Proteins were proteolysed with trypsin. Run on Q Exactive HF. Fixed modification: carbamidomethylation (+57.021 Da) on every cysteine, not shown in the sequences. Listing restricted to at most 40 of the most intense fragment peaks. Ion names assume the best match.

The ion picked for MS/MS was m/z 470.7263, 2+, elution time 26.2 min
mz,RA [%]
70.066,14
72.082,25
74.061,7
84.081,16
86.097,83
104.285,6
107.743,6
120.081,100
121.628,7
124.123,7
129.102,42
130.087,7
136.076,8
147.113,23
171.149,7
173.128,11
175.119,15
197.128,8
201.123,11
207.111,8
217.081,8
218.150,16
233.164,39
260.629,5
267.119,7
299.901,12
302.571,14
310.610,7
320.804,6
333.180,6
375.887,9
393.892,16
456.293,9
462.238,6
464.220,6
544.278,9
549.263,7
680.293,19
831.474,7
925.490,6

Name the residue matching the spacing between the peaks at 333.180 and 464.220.
The step is 131.040; methionine (M) has residue mass 131.040 and matches it.

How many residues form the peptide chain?
A total of 8 residues.

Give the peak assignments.
mz,ion
147.113,y1 +K
218.150,y2 +A
333.180,y3 +D
464.220,y4 +M
680.293,y6 +SE
129.102,y1-H2O
130.087,y1-NH3
201.123,y2-NH3
233.164,a2
217.081,int. SE
84.081,imm K-NH3
86.097,imm L/I
120.081,imm F

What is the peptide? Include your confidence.
1) FISEMDAK	99%

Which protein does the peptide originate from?
ATP citrate synthase (ASPBRDRAFT_113999, A0A1L9V0K1), residues 304 to 311.

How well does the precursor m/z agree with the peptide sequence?
Taking 470.7259 as the calculated m/z, the error equals +0.9 ppm.

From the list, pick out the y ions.
y1, y2, y3, y4 and y6.

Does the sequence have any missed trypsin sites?
Missed sites: 0.